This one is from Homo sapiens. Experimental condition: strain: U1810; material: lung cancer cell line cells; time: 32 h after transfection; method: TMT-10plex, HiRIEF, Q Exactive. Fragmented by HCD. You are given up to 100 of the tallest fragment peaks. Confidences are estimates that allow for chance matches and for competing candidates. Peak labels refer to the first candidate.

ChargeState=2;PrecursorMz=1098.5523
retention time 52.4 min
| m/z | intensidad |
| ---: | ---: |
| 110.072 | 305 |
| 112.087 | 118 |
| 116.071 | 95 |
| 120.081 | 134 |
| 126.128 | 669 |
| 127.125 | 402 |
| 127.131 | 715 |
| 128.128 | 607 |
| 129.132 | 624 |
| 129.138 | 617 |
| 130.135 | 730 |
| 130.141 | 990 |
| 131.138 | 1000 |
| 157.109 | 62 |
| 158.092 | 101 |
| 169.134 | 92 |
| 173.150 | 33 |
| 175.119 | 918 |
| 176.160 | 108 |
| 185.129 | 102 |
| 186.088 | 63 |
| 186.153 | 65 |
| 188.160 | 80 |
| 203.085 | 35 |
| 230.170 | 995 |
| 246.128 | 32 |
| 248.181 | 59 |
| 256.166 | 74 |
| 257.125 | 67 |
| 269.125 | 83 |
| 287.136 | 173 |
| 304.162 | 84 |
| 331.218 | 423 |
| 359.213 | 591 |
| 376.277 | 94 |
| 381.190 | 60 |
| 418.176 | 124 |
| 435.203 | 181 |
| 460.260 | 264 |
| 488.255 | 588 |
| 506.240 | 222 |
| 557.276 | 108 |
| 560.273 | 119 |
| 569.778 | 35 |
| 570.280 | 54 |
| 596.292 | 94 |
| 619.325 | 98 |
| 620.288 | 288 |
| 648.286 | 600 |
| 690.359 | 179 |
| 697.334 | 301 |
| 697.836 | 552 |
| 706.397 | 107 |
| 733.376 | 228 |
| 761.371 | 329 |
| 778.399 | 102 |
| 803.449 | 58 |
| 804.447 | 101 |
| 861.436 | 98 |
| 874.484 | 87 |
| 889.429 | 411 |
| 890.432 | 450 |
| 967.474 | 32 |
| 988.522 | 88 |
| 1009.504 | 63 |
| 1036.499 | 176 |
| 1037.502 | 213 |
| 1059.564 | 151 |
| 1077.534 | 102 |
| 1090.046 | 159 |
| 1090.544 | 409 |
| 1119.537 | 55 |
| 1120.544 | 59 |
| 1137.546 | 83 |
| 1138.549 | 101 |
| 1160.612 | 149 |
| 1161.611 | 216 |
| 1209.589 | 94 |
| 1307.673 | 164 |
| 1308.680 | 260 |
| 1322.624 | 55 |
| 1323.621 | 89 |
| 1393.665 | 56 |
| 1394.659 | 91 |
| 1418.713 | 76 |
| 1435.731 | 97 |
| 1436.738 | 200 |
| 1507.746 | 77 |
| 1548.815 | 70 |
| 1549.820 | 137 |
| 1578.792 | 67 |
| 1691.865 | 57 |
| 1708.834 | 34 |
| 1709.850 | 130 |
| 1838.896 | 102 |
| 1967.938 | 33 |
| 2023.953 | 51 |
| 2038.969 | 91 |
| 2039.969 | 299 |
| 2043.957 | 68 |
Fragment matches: 112.087 = immonium R-NH3, 120.081 = immonium F, 157.109 = y_1-H2O, 158.092 = y_1-NH3, 175.119 = y_1, 287.136 = y_2-NH3, 304.162 = y_2, 418.176 = y_3-NH3, 435.203 = y_3, 506.240 = y_4, 619.325 = y_5, 690.359 = y_6, 697.334 = b_12 2+, 803.449 = y_7, 874.484 = y_8, 988.522 = y_9, 1059.564 = y_10, 1090.046 = precursor-NH3 2+, 1090.544 = precursor-NH3 2+ isotope, 1137.546 = b_9, 1138.549 = b_9 isotope, 1160.612 = y_11, 1307.673 = y_12, 1308.680 = y_12 isotope, 1322.624 = b_11, 1393.665 = b_12, 1394.659 = b_12 isotope, 1418.713 = y_13-NH3, 1435.731 = y_13, 1548.815 = y_14, 1708.834 = y_15
Top candidate: TKEEC[Carbamidomethyl]LQFTANALALAMER
Reliability: 90%
Molecular formula: C93H154N26O31S2 | Calculated monoisotopic mass: 2195.0715 Da | Mass error: +8.5 ppm | Protein: Proteasome subunit beta type-6 (PSMB6, P28072) | Species: Homo sapiens | Residues whose order the peaks leave open: T1-E4